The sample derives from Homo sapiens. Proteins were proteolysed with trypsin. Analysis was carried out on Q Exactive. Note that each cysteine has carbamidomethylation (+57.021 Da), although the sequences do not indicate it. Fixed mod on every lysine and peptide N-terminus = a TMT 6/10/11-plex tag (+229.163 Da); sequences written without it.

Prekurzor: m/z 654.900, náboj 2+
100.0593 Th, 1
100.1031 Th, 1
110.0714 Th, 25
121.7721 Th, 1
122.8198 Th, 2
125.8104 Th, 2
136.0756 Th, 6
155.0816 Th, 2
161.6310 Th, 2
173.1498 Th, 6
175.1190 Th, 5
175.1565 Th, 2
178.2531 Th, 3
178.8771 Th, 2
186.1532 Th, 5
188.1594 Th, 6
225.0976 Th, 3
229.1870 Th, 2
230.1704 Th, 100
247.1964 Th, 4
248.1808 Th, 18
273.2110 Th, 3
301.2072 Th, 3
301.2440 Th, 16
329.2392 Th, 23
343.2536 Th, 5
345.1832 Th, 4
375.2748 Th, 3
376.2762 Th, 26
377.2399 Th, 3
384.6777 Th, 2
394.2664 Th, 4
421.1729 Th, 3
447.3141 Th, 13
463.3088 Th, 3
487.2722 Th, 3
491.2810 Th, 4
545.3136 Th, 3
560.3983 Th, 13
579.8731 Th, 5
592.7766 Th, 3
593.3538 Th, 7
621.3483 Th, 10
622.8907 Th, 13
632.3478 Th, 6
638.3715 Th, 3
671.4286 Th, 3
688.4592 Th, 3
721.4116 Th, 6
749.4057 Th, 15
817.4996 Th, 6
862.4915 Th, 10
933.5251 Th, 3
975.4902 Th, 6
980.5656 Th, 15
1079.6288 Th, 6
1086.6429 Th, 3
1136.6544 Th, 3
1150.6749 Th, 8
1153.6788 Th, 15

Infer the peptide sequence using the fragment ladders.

Neutral mass 1307.785 Da (precursor m/z 654.900, 2+).

y ions in order from the C-terminus, measured from water plus a proton (19.018):
y1 376.2762: +357.2584 = K(+229.16)
y2 447.3141: +71.0379 = A
y3 560.3983: +113.0842 = L/I
y4 688.4592: +128.0609 = Q
y5 817.4996: +129.0404 = E
y6 980.5656: +163.0660 = Y
Gap between the last y ion and the whole peptide (MH+): 328.23 = V with the terminal +229.16

We read the b series from the N-terminus, starting from a proton (1.007):
b1 329.2392: +328.2319 = V with the terminal +229.16
b3 621.3483: +292.1091 = a gap that could be E + Y
b4 749.4057: +128.0574 = Q
b5 862.4915: +113.0858 = L/I
b6 933.5251: +71.0336 = A
Taking water and the last b ion from MH+ leaves 357.26 = K(+229.16)

The match is VYEQLAK (calculated mass 1307.785 Da). The masses do not tell L from I, so that choice is not read from the ladders.

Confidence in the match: 99%
Assigned peaks: 136.08: immonium Y, 230.17: whole tag, 301.24: a1, 329.24: b1, 376.28: y1, 421.17: int YEQ, 447.31: y2, 560.40: y3, 593.35: a3, 621.35: b3, 671.43: y4-NH3, 688.46: y4, 721.41: a4, 749.41: b4, 817.50: y5, 862.49: b5, 933.53: b6, 980.57: y6